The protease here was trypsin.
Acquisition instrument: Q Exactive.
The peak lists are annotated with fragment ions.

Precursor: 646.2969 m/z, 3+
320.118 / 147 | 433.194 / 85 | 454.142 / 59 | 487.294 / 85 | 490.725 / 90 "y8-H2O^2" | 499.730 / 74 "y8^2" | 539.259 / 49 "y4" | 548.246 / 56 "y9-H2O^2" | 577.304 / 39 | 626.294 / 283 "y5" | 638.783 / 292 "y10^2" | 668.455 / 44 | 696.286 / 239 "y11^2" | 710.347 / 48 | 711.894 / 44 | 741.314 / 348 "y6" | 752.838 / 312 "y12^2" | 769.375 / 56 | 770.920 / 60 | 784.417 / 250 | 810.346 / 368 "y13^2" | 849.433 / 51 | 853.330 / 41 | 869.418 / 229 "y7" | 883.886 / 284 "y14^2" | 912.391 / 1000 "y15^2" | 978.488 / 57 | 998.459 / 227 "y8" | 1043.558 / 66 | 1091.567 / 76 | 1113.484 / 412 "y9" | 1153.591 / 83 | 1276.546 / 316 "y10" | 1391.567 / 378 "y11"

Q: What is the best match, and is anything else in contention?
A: IGFDLDYDEKDSSYNR
Conf.: fairly confident

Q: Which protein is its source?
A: Chaperone protein ClpC1, chloroplastic (CLPC1, Q9FI56), residues 772 to 787; number of other genes with the same peptide: 1.

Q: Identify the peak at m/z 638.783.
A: m/z 638.783 is y10^2: the last 10 residues (YDEKDSSYNR), charge 2+.

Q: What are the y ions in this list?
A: y4, y5, y6, y7, y8, y9, y10, y11, y12, y13, y14 and y15.

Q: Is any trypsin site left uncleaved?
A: 1 (after K10).